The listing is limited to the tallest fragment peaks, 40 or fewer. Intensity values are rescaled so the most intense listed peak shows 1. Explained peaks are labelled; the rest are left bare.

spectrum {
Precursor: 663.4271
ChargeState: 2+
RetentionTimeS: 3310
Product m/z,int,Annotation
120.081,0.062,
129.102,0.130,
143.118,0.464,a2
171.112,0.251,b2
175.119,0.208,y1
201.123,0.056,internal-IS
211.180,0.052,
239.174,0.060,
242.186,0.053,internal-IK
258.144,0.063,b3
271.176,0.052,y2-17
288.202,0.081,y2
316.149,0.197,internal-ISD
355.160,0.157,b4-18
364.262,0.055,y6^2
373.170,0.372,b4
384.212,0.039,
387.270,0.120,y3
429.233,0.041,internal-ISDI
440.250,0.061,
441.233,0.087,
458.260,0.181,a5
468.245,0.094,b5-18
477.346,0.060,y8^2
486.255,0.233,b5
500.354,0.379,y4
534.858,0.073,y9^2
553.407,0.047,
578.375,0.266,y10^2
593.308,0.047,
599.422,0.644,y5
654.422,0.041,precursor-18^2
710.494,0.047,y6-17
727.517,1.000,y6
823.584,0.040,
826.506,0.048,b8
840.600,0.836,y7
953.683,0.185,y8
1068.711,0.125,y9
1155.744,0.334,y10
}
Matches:
* GISDIIKVLVLR (prob. 99%)
Modifications: none
Monoisotopic mass: 1324.8442 Da
Error: -3.4 ppm
Share of listed intensity explained: 91%
Protein: BBSome complex member BBS1 (BBS1, Q8NFJ9)
Species: Homo sapiens

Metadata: Species of origin: Homo sapiens. Digestion of the proteins employed trypsin. Fragmentation = HCD.